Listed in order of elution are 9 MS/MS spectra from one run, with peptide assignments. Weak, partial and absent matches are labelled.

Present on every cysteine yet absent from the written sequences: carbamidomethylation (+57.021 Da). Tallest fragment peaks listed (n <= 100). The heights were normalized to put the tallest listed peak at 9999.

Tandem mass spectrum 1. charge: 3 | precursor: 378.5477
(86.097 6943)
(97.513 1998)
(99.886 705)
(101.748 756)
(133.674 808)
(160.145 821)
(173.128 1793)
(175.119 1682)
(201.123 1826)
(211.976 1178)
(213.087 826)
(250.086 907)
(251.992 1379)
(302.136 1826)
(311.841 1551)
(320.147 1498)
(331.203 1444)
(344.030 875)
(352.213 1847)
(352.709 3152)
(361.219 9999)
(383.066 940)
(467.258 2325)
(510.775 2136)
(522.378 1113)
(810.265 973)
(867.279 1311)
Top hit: LSPDPHRRR [80%]
Assigned peaks:
y(1)+ 175.119
y(5)++ 361.219
y(7)++ 467.258
y(7)+++ 311.841
y(8)++ 510.775
b(2)+ 201.123
y(5)-NH3++ 352.709
a(2)+ 173.128
int PD 213.087
imm L/I 86.097

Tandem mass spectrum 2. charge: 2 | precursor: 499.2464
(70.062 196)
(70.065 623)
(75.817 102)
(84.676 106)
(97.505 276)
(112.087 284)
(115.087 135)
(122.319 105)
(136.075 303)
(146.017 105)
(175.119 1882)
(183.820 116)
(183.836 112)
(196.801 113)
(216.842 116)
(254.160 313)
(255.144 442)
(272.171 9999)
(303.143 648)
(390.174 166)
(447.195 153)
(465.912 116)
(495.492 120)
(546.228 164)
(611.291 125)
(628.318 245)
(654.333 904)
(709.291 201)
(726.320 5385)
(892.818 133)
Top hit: YRSGFDPR [65%]
Assigned peaks:
y(1)+ 175.119
y(2)+ 272.171
b(5)+ 611.291
b(6)+ 726.320
y(2)-H2O+ 254.160
y(2)-NH3+ 255.144
b(2)-NH3+ 303.143
b(3)-NH3+ 390.174
b(4)-NH3+ 447.195
b(6)-NH3+ 709.291
imm P 70.065
imm R-NH3 112.087
imm Y 136.075

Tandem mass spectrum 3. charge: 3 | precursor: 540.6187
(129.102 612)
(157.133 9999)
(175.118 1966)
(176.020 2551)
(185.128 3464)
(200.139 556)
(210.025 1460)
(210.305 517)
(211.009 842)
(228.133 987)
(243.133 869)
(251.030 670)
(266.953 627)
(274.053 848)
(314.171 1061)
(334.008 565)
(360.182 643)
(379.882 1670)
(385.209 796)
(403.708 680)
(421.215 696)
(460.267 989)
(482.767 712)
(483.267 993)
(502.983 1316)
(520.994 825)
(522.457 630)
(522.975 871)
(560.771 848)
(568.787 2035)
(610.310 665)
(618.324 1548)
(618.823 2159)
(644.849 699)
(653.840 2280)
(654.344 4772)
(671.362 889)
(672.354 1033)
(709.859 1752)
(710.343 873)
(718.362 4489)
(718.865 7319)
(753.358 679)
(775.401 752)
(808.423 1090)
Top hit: unidentified

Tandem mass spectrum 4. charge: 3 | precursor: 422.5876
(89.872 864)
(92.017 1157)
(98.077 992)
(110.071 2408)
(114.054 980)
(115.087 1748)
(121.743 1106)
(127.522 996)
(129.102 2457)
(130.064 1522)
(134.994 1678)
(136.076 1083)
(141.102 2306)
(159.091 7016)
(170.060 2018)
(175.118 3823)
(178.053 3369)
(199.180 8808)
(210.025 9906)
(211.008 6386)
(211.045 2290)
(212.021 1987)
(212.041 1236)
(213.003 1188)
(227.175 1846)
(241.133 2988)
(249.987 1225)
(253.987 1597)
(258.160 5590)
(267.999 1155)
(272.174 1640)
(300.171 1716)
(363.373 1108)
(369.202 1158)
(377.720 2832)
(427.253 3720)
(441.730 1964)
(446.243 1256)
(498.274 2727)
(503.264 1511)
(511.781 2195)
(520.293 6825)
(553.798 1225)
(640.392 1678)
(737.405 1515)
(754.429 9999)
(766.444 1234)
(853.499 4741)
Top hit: none found

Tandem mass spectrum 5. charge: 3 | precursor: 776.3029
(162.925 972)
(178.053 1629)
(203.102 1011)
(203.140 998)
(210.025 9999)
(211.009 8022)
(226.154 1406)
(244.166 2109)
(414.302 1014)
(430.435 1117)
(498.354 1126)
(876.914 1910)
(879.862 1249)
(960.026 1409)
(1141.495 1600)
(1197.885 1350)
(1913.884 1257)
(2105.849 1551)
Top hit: no confident match

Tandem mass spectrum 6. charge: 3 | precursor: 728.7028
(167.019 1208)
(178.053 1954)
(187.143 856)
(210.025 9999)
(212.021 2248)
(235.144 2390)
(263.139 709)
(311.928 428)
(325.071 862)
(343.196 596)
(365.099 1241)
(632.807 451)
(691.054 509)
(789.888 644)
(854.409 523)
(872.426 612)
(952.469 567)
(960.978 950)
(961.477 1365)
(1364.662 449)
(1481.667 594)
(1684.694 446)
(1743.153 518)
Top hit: unknown

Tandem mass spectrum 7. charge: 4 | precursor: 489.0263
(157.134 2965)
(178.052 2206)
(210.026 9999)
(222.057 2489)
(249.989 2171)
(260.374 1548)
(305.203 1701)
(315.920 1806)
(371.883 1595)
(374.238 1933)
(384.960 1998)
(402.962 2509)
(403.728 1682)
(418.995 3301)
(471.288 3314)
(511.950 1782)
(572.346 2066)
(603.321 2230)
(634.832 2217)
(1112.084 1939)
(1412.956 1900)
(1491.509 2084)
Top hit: none found

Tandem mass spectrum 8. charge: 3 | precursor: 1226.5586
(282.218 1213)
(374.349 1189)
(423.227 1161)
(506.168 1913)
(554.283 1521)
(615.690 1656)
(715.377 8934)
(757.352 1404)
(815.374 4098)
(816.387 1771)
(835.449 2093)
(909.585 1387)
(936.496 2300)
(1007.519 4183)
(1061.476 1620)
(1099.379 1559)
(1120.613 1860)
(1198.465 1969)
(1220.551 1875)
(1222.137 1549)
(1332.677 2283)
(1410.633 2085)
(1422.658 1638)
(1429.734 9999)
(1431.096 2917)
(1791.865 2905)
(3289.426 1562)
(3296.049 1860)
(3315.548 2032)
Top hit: no confident match

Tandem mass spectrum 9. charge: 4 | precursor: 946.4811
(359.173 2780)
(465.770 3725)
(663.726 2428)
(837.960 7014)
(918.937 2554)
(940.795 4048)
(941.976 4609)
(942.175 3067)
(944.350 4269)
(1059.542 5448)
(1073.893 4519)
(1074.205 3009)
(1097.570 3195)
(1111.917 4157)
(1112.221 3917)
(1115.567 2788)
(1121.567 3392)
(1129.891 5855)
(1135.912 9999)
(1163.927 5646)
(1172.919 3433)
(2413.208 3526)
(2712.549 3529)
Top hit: unknown

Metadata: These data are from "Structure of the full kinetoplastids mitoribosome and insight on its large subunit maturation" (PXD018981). The study's record names Leishmania tarentolae and Trypanosoma cruzi cruzi. Digest: trypsin. The instrument in this experiment was Q Exactive.